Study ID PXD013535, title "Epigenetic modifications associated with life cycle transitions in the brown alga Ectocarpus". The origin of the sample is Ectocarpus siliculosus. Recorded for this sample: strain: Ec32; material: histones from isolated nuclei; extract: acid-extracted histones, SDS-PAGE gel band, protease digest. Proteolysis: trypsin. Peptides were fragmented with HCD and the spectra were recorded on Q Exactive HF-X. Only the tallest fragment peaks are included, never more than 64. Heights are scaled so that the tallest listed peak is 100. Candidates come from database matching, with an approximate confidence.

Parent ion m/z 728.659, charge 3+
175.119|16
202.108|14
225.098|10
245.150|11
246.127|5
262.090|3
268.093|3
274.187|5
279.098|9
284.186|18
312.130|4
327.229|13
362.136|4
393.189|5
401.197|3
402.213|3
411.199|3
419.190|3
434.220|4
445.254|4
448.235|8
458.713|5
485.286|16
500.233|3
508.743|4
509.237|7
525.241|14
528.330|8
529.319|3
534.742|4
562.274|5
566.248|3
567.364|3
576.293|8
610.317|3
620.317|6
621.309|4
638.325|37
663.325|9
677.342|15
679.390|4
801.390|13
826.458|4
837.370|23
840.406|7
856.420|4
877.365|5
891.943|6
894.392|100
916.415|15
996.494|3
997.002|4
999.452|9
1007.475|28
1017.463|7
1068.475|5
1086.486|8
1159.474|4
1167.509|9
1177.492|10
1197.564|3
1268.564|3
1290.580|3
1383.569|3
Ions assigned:
b2+: 225.098
int. YD: 279.098
b3+: 312.130
b4-H2O+: 393.189
b7++: 401.197
b4+: 411.199
y6++: 419.190
y3+: 448.235
b8++: 458.713
b9-H2O++: 500.233
b9++: 509.237
b5+: 525.241
y4+: 576.293
b6-H2O+: 620.317
b6+: 638.325
y5+: 677.342
b7+: 801.390
y6+: 837.370
y7-NH3+: 877.365
y7+: 894.392
b8+: 916.415
b9-H2O+: 999.452
y8+: 1007.475
b9+: 1017.463
b10-H2O+: 1159.474
y9+: 1167.509
b10+: 1177.492
y10+: 1268.564
b11+: 1290.580
y11+: 1383.569
Hits:
1) SHSVNIYDTC[+57.0215]IGC[+57.0215]TQC[+57.0215]VR[+14.0157] (0.99)
Mods: carbamidomethylation on C10, carbamidomethylation on C13, carbamidomethylation on C16 and methylation on R18
Calculated mass: 2182.9558 Da
Matched intensity: 64%
Bond coverage: 14 of 17
Source protein: Photosystem I iron-sulfur center (psaC, D1J7C7)
Position in protein: 2-19
Order not fixed by the main ion series: S1-H2, C16-R18